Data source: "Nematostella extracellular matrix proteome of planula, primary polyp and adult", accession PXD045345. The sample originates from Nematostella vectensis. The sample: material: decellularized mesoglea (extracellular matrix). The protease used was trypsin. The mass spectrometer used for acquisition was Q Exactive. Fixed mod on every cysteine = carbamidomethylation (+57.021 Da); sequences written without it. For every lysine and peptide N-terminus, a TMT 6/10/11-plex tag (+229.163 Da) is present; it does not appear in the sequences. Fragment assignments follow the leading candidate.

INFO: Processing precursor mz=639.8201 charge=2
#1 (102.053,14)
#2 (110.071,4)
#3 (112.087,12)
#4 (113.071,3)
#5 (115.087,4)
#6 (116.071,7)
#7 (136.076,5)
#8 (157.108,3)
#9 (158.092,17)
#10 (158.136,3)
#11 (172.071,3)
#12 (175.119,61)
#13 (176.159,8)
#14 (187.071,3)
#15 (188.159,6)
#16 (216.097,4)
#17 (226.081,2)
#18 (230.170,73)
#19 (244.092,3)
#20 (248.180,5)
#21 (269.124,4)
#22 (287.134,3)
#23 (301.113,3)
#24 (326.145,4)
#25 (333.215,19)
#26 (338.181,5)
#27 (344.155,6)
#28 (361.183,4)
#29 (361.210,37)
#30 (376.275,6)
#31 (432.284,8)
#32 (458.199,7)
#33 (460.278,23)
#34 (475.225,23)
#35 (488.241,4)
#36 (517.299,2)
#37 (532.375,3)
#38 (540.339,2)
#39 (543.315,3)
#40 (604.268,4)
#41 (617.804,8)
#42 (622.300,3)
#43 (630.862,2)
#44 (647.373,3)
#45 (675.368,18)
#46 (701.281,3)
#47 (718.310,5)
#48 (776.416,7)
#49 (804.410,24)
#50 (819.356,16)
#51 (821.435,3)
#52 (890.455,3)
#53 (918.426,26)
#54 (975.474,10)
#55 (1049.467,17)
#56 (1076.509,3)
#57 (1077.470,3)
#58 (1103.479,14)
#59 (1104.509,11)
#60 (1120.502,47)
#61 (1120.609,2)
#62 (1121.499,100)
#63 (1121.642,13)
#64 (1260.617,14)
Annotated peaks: 175.12 (y1 +R), 361.18 (y3 +GE), 475.23 (y4 +N), 604.27 (y5 +E), 718.31 (y6 +N), 819.36 (y7 +T), 918.43 (y8 +V), 361.21 (b1 +M), 460.28 (b2 +V), 675.37 (b4 +TN), 804.41 (b5 +E), 975.47 (b7 +NG), 1104.51 (b8 +E), 157.11 (y1-18), 158.09 (y1-17), 287.13 (y2-17), 344.16 (y3-17), 458.20 (y4-17), 701.28 (y6-17), 543.32 (b3-18), 333.22 (a1), 432.28 (a2), 647.37 (a4), 776.42 (a5), 172.07 (int. NG), 187.07 (int. GE), 216.10 (int. TN), 226.08 (int. NE-18), 244.09 (int. NE), 301.11 (int. ENG), 102.05 (E immonium), 112.09 (R-17 immonium), 230.17 (intact tag)
Leading candidate: MVTNENGER (99%)
Chemical formula: C48[13C]4H88N15[15N]O19S; Calculated monoisotopic mass: 1277.6237 Da; Precursor error: +1.5 ppm; Matched intensity: 60%; Source protein: APCDD1 domain-containing protein (NEMVEDRAFT_v1g121336, A7SK84); Taxon: Nematostella vectensis; Observed mass: 1277.626 Da; Residues whose order the peaks leave open: none